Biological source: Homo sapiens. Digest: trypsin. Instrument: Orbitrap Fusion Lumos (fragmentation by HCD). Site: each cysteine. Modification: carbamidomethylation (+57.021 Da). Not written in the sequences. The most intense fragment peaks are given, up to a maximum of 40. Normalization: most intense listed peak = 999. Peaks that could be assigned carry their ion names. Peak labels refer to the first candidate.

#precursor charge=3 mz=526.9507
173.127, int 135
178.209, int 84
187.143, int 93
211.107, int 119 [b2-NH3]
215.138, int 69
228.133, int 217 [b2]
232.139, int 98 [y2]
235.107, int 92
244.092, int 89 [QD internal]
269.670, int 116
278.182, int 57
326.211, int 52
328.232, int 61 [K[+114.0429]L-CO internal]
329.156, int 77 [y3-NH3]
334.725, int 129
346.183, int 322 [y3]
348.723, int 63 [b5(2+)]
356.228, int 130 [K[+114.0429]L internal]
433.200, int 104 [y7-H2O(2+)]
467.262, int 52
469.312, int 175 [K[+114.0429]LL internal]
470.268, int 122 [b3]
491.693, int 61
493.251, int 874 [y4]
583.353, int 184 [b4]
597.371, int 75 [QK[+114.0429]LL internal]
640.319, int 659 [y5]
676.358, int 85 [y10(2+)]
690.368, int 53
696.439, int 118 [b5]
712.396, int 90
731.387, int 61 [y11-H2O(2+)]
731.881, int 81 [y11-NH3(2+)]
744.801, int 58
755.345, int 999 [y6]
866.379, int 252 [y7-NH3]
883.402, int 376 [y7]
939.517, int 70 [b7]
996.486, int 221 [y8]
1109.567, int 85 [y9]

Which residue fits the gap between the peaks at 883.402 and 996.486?
A gap of 113.084 fits leucine or isoleucine (L/I), residue mass 113.084.

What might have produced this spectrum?
VQK[+114.0429]LLQDFFNGR (firm, 99%)